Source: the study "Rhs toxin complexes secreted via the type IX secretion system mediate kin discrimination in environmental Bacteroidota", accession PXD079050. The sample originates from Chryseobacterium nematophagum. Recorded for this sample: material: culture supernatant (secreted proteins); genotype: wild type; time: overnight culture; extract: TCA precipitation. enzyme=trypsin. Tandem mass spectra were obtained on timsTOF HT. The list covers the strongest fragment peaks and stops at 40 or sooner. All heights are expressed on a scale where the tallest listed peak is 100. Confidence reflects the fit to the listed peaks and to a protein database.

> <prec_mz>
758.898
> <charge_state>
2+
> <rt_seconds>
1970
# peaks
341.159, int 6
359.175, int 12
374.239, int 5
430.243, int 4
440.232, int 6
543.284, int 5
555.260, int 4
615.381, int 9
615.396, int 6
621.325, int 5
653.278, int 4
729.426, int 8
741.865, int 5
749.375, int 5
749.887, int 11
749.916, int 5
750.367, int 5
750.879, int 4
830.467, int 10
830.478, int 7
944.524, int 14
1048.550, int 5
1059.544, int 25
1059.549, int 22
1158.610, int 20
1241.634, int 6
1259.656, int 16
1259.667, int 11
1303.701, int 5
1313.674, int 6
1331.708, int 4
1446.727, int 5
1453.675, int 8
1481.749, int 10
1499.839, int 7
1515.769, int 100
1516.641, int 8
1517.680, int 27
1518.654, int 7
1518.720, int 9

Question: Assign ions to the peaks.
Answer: {"y3": 374.239, "y5": 615.381, "y6": 729.426, "y7": 830.478, "y8": 944.524, "y9": 1059.544, "y10": 1158.610, "y11": 1259.656, "b3": 359.175, "y11-H2O": 1241.634, "y11-H2O^2": 621.325, "y12-NH3": 1313.674, "b3-H2O": 341.159, "b4-H2O": 440.232, "b5-H2O": 555.260, "parent-H2O^2": 749.887, "parent-NH3^2": 750.367}

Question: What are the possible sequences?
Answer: WATVDNTNLQQVK
Confidence: 0.99

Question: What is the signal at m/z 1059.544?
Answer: Assignment for m/z 1059.544: y9, i.e. the last 9 residues (DNTNLQQVK), charge 1+.

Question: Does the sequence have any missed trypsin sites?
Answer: Zero.

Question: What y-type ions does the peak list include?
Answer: y3, y5, y6, y7, y8, y9, y10 and y11.

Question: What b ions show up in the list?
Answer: b3.